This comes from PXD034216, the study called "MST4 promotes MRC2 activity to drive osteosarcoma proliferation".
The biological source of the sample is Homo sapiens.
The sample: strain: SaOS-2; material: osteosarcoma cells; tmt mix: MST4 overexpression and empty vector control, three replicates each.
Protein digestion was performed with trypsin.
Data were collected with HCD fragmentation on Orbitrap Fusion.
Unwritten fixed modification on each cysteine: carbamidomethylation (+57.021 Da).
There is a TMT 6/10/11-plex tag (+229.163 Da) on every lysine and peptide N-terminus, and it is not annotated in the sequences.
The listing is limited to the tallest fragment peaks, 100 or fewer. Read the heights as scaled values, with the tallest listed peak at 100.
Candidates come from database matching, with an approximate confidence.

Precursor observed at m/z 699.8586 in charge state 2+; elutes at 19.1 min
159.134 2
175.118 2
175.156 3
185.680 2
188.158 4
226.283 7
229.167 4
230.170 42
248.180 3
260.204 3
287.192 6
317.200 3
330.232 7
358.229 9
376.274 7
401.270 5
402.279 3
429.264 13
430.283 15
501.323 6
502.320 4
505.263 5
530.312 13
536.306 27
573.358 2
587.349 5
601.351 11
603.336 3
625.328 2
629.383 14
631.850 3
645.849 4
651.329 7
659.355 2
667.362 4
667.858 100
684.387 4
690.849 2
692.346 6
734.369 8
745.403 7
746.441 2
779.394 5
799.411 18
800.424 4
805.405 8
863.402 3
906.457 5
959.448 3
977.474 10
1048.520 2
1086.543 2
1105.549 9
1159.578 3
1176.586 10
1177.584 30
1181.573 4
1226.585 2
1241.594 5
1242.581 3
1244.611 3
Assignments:
m/z 376.274: y1 +K
m/z 536.306: y2 +C
m/z 651.329: y3 +D
m/z 287.192: b1 +G
m/z 358.229: b2 +A
m/z 429.264: b3 +A
m/z 530.312: b4 +T
m/z 601.351: b5 +A
m/z 863.402: b7 +M(ox)D
m/z 734.369: y4-CH4SO
m/z 805.405: y5-CH4SO
m/z 906.457: y6-CH4SO
m/z 1048.520: y8-CH4SO
m/z 684.387: b6-CH4SO
m/z 799.411: b7-CH4SO
m/z 959.448: b8-CH4SO
m/z 330.232: a2
m/z 401.270: a3
m/z 502.320: a4
m/z 573.358: a5
m/z 667.858: precursor-CH4SO++
m/z 690.849: precursor-H2O++
m/z 230.170: intact tag
Likeliest peptide: GAATAM(ox)DCK (prob. 99%)
Modifications: oxidation on M6
Formula: C51[13C]8H101N13[15N]2O19S2
Mass error: -1.6 ppm
Matched intensity: 60%
Bond coverage: 8 of 8
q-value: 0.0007
Organism: Homo sapiens
Measured neutral mass: 1397.703 Da
Residues the ladder does not order: none